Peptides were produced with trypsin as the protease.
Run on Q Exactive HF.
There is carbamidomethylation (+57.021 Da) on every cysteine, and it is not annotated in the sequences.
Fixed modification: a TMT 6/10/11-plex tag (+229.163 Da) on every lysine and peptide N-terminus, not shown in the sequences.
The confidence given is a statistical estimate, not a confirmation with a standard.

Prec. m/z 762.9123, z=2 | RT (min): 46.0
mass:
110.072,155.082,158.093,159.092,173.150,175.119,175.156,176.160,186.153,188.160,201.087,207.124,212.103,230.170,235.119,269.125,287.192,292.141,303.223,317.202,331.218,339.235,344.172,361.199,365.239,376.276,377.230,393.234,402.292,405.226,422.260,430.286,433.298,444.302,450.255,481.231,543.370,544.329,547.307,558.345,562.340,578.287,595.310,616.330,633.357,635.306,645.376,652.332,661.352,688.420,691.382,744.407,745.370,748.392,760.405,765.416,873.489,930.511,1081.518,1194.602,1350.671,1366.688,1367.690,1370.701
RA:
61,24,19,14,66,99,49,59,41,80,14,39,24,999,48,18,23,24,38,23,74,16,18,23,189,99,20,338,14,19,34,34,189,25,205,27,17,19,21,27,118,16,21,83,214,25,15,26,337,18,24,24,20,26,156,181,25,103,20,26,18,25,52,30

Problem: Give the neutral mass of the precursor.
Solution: From (m/z − 1.00728) × 2 we get 1523.810 Da.

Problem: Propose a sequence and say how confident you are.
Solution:
* TLNSDLGPHWR (0.99)

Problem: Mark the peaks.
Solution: 175.119 [y1] | 361.199 [y2] | 595.310 [y4] | 652.332 [y5] | 765.416 [y6] | 1081.518 [y9] | 1194.602 [y10] | 331.218 [b1] | 444.302 [b2] | 558.345 [b3] | 645.376 [b4] | 760.405 [b5] | 873.489 [b6] | 930.511 [b7] | 158.093 [y1-NH3] | 344.172 [y2-NH3] | 481.231 [y3-NH3] | 578.287 [y4-NH3] | 635.306 [y5-NH3] | 748.392 [y6-NH3] | 303.223 [a1] | 292.141 [int(GPH)] | 405.226 [int(LGPH)] | 110.072 [imm. H] | 159.092 [imm. W] | 230.170 [whole tag]

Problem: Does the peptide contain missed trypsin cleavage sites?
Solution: No site was missed.

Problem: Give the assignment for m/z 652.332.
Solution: The peak at m/z 652.332 is assigned to y5, which represents the last 5 residues (GPHWR), charge 1+.